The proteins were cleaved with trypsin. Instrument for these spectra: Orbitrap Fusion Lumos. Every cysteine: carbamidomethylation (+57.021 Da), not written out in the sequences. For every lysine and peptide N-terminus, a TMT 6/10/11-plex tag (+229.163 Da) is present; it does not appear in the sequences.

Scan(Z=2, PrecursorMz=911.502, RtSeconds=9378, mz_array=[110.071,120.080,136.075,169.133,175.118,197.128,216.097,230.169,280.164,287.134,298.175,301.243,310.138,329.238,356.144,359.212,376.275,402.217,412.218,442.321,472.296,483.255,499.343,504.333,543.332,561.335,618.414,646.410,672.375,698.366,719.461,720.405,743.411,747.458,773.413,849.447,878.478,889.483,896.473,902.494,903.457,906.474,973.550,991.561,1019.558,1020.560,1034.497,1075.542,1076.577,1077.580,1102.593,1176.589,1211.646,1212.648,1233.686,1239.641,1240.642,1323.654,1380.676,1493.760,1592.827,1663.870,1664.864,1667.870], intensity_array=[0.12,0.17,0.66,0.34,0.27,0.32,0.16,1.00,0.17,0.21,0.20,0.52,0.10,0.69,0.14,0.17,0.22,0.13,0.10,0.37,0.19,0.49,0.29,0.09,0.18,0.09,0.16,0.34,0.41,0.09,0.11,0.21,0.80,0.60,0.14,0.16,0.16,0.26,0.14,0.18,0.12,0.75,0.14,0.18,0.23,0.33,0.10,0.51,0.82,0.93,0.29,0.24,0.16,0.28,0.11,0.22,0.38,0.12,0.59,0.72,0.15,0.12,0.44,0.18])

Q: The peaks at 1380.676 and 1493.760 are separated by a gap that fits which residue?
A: A gap of 113.084 fits leucine or isoleucine (L/I), residue mass 113.084.

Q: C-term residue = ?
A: Residue: arginine (R).

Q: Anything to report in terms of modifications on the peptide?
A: None.

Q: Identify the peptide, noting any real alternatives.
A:
1. VLGFTPEEITSMLR | 0.99

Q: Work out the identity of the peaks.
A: 175.118 -> y1, 720.405 -> y6, 849.447 -> y7, 1075.542 -> y9, 1176.589 -> y10, 1323.654 -> y11, 1380.676 -> y12, 1493.760 -> y13, 329.238 -> b1, 442.321 -> b2, 499.343 -> b3, 646.410 -> b4, 747.458 -> b5, 973.550 -> b7, 1102.593 -> b8, 402.217 -> y3-NH3, 301.243 -> a1, 618.414 -> a4, 719.461 -> a5, 902.494 -> parent-H2O^2, 356.144 -> PEE internal, 120.080 -> immonium F, 230.169 -> tag ion